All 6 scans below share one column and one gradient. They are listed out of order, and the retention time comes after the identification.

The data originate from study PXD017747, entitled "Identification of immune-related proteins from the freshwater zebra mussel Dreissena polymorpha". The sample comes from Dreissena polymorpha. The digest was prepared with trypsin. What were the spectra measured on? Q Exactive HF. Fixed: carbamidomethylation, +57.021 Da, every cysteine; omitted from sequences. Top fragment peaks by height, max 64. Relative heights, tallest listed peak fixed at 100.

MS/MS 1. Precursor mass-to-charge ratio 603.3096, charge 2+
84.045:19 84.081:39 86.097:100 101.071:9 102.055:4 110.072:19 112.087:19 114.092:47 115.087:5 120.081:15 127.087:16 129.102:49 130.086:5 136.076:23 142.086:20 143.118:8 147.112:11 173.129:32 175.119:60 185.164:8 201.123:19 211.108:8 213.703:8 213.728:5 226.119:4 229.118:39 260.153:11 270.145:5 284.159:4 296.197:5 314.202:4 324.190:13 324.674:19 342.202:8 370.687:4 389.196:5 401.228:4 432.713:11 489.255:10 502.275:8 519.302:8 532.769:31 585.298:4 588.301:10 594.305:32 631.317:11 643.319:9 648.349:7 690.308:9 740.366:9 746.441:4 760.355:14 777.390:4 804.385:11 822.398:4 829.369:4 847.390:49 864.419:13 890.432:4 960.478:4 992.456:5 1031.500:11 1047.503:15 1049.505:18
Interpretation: [Acetyl]-VSLSEETSRR (confidence 0.99)
What each peak is: Imm-L/I (86.097); y(1) (175.119); y(7)-17 (847.390); a(1) (114.092); b(2) (229.118); p-18^2+ (594.305); y(9)^2+ (532.769); b(1) (142.086); y(5)^2+ (324.674); Imm-E-18 (84.045); Imm-R-17 (112.087); a(2) (201.123); y(9)-17 (1047.503); y(6)-17 (760.355); b(3)-18 (324.190); y(7) (864.419); y(7)^2+ (432.713); b(9) (1031.500); y(5)-17 (631.317); y(8)^2+ (489.255); y(4)-17 (502.275); y(4) (519.302); b(3) (342.202); b(2)-18 (211.108); y(5) (648.349); y(6)^2+ (389.196); y(8)-17 (960.478); Imm-E (102.055); y(6) (777.390); y(3)-17 (401.228)
Retention time: 39.4 min

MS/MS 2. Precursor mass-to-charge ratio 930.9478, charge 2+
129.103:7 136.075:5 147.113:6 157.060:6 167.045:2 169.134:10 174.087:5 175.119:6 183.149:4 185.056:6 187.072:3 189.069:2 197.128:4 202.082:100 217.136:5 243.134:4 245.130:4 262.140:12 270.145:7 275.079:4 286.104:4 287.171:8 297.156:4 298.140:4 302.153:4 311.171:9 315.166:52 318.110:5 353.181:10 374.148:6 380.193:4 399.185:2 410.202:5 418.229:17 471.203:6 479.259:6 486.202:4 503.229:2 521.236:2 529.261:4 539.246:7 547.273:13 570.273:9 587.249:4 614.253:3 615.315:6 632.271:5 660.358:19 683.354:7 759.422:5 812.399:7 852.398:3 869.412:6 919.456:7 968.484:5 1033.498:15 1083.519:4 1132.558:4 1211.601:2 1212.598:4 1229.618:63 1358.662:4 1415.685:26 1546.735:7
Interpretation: SNLMGEPVNCVLEGVDK (confidence 0.99)
What each peak is: b(2) (202.082); y(11) (1229.618); b(3) (315.166); y(13) (1415.685); y(6) (660.358); y(4) (418.229); y(9) (1033.498); y(5) (547.273); y(2) (262.140); int. PV-28 (169.134); int. PVN (311.171); int. PVNCV (570.273); a(3) (287.171); y(1)-18 (129.103); y(14) (1546.735); y(8) (919.456); int. PVNCVL (683.354); int. PVNC (471.203); y(1) (147.113); int. VNC (374.148); b(2)-17 (185.056); y(11)^2+ (615.315); b(6) (632.271); y(7) (759.422); int. MGE (318.110); a(2) (174.087); int. LM-28 (217.136); y(10) (1132.558); int. LM (245.130); y(5)-18 (529.261); y(12) (1358.662); y(11)-17 (1212.598); int. NC (275.079); int. LMG (302.153); b(3)-17 (298.140); int. PV (197.128); b(3)-18 (297.156); int. LE (243.134); b(5)-17 (486.202); int. GE (187.072); int. MG (189.069); b(5) (503.229); y(11)-18 (1211.601)
Retention time: 71.9 min

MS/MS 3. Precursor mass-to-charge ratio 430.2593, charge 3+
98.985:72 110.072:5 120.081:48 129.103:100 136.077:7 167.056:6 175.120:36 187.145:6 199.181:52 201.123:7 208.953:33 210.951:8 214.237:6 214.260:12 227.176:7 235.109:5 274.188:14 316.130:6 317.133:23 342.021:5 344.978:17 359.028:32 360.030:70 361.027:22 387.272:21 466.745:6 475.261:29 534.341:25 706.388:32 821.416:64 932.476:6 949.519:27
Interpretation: LLIKDGDFLVR (confidence 0.99)
What each peak is: y(7) (821.416); a(2) (199.181); Imm-F (120.081); y(1) (175.120); y(6) (706.388); y(8)^2+ (475.261); y(8) (949.519); y(4) (534.341); y(3) (387.272); y(2) (274.188); b(2) (227.176); y(8)-17^2+ (466.745)
Retention time: 60.6 min

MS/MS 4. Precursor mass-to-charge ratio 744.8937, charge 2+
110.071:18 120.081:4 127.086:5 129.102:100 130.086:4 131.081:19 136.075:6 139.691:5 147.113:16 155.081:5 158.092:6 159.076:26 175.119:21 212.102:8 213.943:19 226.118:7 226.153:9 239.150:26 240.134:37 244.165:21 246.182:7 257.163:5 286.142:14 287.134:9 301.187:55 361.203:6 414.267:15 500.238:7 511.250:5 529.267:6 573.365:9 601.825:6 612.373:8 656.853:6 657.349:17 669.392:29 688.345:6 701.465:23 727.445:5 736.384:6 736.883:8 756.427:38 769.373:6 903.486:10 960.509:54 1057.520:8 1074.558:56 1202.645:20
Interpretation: SAQKNGFSGPTLGPK (confidence 0.99)
What each peak is: y(1)-18 (129.102); y(11) (1074.558); y(3) (301.187); y(10) (960.509); y(8) (756.427); y(7) (669.392); b(2) (159.076); y(2) (244.165); y(12) (1202.645); a(2) (131.081); y(13)-17^2+ (657.349); y(1) (147.113); y(4) (414.267); y(9) (903.486); y(2)-18 (226.153); b(3) (287.134); p-17^2+ isotope (736.883); y(6) (612.373); b(11)-18 (1057.520); b(5) (529.267); y(13)-18^2+ (656.853); p-17^2+ (736.384); y(12)^2+ (601.825); int. GP-28 (127.086); int. GP (155.081); y(1)-17 (130.086); Imm-F (120.081)
Retention time: 30.8 min

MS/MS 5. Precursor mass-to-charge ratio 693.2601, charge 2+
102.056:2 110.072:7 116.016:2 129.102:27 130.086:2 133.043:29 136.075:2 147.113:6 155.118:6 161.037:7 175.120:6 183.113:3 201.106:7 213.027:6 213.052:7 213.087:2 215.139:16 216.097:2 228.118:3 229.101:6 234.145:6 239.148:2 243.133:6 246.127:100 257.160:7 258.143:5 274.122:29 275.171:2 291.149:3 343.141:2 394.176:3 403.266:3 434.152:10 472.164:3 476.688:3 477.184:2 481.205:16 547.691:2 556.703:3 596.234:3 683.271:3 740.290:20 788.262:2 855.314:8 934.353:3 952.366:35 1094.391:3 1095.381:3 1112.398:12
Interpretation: CICPDGSDSCSK (confidence 0.99)
What each peak is: a(2) (246.127); y(9) (952.366); b(2) (274.122); a(1) (133.043); y(1)-18 (129.102); y(7) (740.290); y(4) (481.205); y(10) (1112.398); b(3) (434.152); y(8) (855.314); y(1) (147.113); y(2) (234.145); y(9)-18 (934.353); y(6) (683.271); int. PDGSD (472.164); y(5) (596.234); y(9)^2+ (476.688); y(3) (394.176); y(10)-17 (1095.381); y(10)-18 (1094.391); y(10)^2+ (556.703); y(1)-17 (130.086); y(10)-18^2+ (547.691); int. PD (213.087)
Retention time: 19.6 min

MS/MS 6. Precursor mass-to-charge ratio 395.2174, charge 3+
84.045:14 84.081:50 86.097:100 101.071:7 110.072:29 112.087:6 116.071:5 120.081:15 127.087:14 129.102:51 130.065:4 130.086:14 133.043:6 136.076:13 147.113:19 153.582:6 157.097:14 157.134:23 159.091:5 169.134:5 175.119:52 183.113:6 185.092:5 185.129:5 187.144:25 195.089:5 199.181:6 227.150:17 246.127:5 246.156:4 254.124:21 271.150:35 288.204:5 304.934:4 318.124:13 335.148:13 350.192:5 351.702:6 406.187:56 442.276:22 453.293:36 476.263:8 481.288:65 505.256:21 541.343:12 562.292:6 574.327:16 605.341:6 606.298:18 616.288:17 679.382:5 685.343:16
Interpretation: NRPLPTVACR (confidence 0.99)
What each peak is: Imm-L/I (86.097); b(4) (481.288); y(3) (406.187); y(1) (175.119); a(4) (453.293); b(2) (271.150); y(4) (505.256); b(2)-17 (254.124); y(5) (606.298); y(6)-18 (685.343); y(2)-17 (318.124); y(2) (335.148); Imm-R-17 (112.087); Imm-C(cam) (133.043); b(6) (679.382); b(3)-18 (350.192)
Retention time: 25.2 min